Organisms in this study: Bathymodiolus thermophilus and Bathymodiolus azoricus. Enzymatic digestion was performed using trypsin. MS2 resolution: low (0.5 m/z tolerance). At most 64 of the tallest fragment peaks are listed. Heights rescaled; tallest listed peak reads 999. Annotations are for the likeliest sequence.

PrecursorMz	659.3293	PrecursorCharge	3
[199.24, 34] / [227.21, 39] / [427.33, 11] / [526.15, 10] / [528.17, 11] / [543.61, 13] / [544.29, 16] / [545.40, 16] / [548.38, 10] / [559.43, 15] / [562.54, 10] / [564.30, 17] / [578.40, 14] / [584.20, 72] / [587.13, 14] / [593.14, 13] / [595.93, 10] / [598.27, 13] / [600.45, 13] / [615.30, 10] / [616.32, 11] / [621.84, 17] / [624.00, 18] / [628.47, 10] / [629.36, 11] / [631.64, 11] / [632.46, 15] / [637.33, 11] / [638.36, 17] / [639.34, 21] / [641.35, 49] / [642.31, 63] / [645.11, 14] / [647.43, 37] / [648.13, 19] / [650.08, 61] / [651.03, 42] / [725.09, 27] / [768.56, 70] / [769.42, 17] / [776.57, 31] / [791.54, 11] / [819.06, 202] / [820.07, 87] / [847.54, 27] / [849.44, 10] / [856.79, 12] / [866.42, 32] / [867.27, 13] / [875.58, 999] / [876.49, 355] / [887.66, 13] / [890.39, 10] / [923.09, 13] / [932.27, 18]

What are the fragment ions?
725.09	y12(2+)
819.06	y14(2+)
875.58	y15(2+)
584.20	y15(3+)
227.21	b2
866.42	y15-H2O(2+)
639.34	b6-H2O

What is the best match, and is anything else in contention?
{"LIITSEEGEAIEM(+15.99)M(+15.99)IHK": "99%"}

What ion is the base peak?
The m/z 875.58 peak is y15(2+), meaning the last 15 residues (ITSEEGEAIEMMIHK), charge 2+.

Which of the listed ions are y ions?
y12, y14 and y15.

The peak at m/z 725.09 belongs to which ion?
The m/z 725.09 peak is y12(2+), meaning the last 12 residues (EEGEAIEMMIHK), charge 2+.

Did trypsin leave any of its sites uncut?
It has none.